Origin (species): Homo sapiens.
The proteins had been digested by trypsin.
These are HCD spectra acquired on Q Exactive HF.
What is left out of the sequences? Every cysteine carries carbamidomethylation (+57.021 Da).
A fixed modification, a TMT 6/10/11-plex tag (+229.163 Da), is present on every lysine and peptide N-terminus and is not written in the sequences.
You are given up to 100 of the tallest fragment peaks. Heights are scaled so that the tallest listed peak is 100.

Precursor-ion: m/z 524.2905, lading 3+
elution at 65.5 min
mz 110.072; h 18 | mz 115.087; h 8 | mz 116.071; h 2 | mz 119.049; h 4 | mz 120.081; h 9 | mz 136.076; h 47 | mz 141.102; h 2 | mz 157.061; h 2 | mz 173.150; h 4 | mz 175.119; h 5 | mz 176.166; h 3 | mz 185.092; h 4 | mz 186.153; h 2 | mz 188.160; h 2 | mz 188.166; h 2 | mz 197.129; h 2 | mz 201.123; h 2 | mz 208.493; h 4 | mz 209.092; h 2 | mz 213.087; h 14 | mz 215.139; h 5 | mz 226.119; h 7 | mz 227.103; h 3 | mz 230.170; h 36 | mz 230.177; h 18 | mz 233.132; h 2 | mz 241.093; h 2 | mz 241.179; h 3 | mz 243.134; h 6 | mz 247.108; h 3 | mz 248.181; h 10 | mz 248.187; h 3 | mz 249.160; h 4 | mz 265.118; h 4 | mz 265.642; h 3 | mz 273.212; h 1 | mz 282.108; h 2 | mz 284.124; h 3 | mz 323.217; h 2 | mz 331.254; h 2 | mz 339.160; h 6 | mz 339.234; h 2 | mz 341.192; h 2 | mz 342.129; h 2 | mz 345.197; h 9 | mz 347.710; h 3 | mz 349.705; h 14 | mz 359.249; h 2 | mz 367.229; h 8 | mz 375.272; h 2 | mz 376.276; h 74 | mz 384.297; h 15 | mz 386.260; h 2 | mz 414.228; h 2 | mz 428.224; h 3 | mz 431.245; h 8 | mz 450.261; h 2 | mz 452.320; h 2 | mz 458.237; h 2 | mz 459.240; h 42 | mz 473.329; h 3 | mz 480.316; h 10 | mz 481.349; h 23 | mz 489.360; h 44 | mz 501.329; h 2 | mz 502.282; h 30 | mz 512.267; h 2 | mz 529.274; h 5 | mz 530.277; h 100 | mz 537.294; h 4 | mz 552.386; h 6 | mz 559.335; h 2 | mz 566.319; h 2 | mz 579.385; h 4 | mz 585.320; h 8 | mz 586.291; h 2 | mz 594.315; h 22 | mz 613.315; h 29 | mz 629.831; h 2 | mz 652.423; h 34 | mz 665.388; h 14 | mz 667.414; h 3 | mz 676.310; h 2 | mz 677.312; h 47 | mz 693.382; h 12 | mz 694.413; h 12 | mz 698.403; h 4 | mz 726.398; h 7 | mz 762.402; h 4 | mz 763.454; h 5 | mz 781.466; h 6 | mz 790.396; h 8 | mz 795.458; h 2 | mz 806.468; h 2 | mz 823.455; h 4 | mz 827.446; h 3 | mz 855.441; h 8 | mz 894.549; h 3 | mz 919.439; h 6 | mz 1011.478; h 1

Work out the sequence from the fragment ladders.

The precursor m/z of 524.2905 at charge 3+ translates to a neutral mass of 1569.850 Da.

y series (read from the C-terminus; start 19.018, water plus a proton):
y1 376.276: +357.258 = K(+229.16)
y2 489.360: +113.084 = L/I
y3 652.423: +163.063 = Y
y4 781.466: +129.043 = E
y5 894.549: +113.083 = L/I
MH+ minus the last y ion: 676.31 = an open gap

The b series is read from the N-terminus and starts from a proton (1.007):
b1 345.197: +344.190 = D with the terminal +229.16
b2 459.240: +114.043 = N
b3 530.277: +71.037 = A
b4 677.312: +147.035 = M(+15.99)
b5 790.396: +113.084 = L/I
b6 919.439: +129.043 = E
(MH+ - H2O) less the final b ion: 633.41 = an open gap

The peptide that matches is DNAM[Oxidation]LEYLK, with a calculated mass of 1569.848 Da. The steps do not tell L from I, so the letters chosen there are not shown by the ladders.

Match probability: 99%
Fragment assignments:
| m/z | ion |
|---|---|
| 136.076 | imm Y |
| 215.139 | internal-LE-28 |
| 230.170 | cleaved tag |
| 243.134 | internal-LE |
| 345.197 | b1 |
| 359.249 | y1-17 |
| 376.276 | y1 |
| 431.245 | a2 |
| 459.240 | b2 |
| 489.360 | y2 |
| 502.282 | a3 |
| 512.267 | b3-18 |
| 530.277 | b3 |
| 613.315 | b4-64 |
| 652.423 | y3 |
| 677.312 | b4 |
| 726.398 | b5-64 |
| 762.402 | a5 |
| 763.454 | y4-18 |
| 781.466 | y4 |
| 790.396 | b5 |
| 855.441 | b6-64 |
| 894.549 | y5 |
| 919.439 | b6 |